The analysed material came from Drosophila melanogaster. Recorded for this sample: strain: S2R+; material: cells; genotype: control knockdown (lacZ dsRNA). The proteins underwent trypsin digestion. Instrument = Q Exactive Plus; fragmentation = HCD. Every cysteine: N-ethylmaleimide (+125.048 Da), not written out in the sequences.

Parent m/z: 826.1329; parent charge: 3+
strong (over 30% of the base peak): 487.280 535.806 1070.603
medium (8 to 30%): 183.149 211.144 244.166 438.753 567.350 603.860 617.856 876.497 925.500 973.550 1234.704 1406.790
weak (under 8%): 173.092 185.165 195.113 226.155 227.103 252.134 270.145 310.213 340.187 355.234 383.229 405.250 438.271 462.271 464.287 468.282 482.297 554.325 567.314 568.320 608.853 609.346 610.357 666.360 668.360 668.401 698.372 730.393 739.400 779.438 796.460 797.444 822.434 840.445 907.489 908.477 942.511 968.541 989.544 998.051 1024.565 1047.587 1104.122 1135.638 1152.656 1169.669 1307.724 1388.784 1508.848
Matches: {"ATPLVQETKPELVPPPIGFFAPK": "confident"}
Mods: none
Chemical formula: C119H186N26O31
Precursor error: -0.3 ppm
Explained intensity: 82%
Cleavages seen: 17 of 22
Source protein: LD21067p (PAPLA1, Q9VLS7)
Protein positions: 1083-1105
Taxon: Drosophila melanogaster
Observed mass: 2475.377 Da
Order not shown by the fragments: A1-T2, P10-L12, F20-A21, P22-K23
Ion assignments:
244.166,y2
462.271,y4
609.346,y5
666.360,y6
779.438,y7
876.497,y8
438.753,y8^2
973.550,y9
487.280,y9^2
1070.603,y10
535.806,y10^2
1169.669,y11
1508.848,y14
998.051,y18^2
1047.587,y19^2
1104.122,y20^2
1152.656,y21^2
173.092,b2
270.145,b3
383.229,b4
482.297,b5
610.357,b6
739.400,b7
840.445,b8
968.541,b9
1307.724,b12
1406.790,b13
226.155,y2-H2O
925.500,y17-NH3^2
989.544,y18-NH3^2
252.134,b3-H2O
464.287,b5-H2O
822.434,b8-H2O
1388.784,b13-H2O
355.234,a4
183.149,internal PL-CO
195.113,internal PP
211.144,internal PL
227.103,internal PE
310.213,internal PLV
340.187,internal PEL
405.250,internal PPPI
438.271,internal PLVQ
468.282,internal KPEL
567.314,internal PLVQE
668.360,internal PLVQET